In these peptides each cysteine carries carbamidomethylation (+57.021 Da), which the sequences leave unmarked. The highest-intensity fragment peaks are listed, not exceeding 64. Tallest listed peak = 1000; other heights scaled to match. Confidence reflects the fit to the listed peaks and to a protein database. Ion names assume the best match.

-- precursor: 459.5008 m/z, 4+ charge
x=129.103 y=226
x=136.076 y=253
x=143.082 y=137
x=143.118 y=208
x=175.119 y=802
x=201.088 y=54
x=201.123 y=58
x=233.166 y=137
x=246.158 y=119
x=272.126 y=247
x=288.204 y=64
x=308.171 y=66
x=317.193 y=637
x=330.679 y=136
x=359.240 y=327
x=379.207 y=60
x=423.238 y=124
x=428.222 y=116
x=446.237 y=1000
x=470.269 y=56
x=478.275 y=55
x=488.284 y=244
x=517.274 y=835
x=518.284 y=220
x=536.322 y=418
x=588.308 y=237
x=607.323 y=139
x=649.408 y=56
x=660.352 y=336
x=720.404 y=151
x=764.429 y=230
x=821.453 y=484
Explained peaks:
- 175.119: y1
- 246.158: y2
- 317.193: y3
- 446.237: y4
- 517.274: y5
- 588.308: y6
- 308.171: b3
- 379.207: b4
- 478.275: b5
- 607.323: b6
- 720.404: b7
- 428.222: y4-H2O
- 143.118: a2
- 143.082: int. AA
- 201.088: int. AE
- 272.126: int. AAE
Putative peptide: GLHAVEIKDAAAAAAEAAR
Match confidence: confident, 99%
Mods: none | Precursor mass error: +2.4 ppm | Bonds covered: 11 of 18 | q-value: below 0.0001 | Observed mass: 1833.974 Da | Stretches of unproven order: G1-H3, K8-A13

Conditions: This one is from Pseudomonas putida KT2440. Experimental condition: strain: PaW85 (KT2440 isogenic); material: whole cells; genotype: wild type; medium: M9 glucose + casamino acids; time: mid-log phase. The proteins were cleaved with trypsin. What were the spectra measured on? LTQ Orbitrap XL.